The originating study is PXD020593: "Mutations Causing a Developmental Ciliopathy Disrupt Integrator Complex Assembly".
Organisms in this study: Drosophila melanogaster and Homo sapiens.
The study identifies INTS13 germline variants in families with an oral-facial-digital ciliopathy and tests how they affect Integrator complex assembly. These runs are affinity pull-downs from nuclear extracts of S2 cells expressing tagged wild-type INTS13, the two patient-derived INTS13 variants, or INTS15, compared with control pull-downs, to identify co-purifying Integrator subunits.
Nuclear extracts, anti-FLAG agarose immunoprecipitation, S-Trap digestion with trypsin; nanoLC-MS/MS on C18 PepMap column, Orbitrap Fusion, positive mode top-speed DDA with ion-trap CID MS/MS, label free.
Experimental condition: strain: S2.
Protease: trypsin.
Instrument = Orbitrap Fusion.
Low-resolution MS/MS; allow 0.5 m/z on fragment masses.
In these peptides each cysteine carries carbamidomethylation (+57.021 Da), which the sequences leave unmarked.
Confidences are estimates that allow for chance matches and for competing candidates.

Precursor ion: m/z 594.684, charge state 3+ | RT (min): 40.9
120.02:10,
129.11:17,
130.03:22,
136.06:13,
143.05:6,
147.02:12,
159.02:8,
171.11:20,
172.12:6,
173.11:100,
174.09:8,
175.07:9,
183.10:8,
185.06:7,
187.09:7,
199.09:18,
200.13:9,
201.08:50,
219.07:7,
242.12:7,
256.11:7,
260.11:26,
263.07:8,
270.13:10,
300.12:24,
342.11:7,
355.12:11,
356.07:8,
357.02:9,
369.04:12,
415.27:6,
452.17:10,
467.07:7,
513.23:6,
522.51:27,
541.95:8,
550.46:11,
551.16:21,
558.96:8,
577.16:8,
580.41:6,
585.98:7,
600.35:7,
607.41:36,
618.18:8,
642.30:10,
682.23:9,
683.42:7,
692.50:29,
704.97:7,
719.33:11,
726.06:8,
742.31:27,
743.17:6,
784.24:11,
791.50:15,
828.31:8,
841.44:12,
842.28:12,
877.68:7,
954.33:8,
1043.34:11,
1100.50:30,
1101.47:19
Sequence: TVVVGLIGPNITKDDLK 0.99
PTMs: none
Molecular formula: C80H140N20O25
Calculated monoisotopic mass: 1781.0299 Da
Backbone bonds with an ion: 11 of 16
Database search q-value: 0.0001
Measured neutral mass: 1781.030 Da
Residues whose order the peaks leave open: G5-L6, P9-I11, K13-D15
Assigned peaks:
y1-18 129.11
y1-17 130.03
y1 147.02
a2 173.11
b2-18 183.10
b2 201.08
y2-18 242.12
y2 260.11
b3 300.12
y9-18(2+) 513.23
y9(2+) 522.51
y10(2+) or b6-18 551.16
y5-18 600.35
y11(2+) 607.41
y5 618.18
b7 682.23
y13(2+) 692.50
y6 719.33
y14(2+) 742.31
y15(2+) 791.50
y16(2+) 841.44
y10 1100.50
y10 13C 1101.47